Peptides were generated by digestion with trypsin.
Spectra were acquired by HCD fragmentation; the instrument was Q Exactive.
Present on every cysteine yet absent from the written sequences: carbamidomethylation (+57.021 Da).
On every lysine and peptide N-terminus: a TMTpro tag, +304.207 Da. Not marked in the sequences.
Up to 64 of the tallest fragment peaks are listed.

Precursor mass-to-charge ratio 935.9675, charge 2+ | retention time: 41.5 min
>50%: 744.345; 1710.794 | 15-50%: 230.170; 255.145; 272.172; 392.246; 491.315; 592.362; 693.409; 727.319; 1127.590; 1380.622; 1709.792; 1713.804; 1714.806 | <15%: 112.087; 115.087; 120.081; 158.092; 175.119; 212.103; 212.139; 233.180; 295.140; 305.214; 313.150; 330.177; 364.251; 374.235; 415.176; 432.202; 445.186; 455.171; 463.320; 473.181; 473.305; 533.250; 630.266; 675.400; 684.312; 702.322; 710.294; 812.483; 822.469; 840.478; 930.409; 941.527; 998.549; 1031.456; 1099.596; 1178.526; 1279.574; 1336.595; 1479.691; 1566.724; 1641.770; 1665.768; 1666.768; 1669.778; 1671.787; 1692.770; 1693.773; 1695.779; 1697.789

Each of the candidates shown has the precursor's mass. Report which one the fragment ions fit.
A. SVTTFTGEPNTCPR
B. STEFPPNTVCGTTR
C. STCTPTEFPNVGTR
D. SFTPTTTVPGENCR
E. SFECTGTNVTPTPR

Select A (SVTTFTGEPNTCPR).

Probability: 99%
Peak assignments: 112.087 immonium R-NH3 | 120.081 immonium F | 158.092 y(1)-NH3 | 175.119 y(1) | 212.103 internal PN | 255.145 y(2)-NH3 | 272.172 y(2) | 295.140 internal PNT-H2O | 305.214 intact tag | 313.150 internal PNT | 364.251 a(1) | 392.246 b(1) | 415.176 y(3)-NH3 | 432.202 y(3) | 463.320 a(2) | 473.181 internal PNTC | 473.305 b(2)-H2O | 491.315 b(2) | 533.250 y(4) | 592.362 b(3) | 630.266 y(5)-NH3 | 675.400 b(4)-H2O | 693.409 b(4) | 727.319 y(6)-NH3 | 744.345 y(6) | 812.483 a(5) | 822.469 b(5)-H2O | 840.478 b(5) | 930.409 y(8) | 941.527 b(6) | 998.549 b(7) | 1031.456 y(9) | 1099.596 a(8) | 1127.590 b(8) | 1178.526 y(10) | 1279.574 y(11) | 1380.622 y(12) | 1479.691 y(13)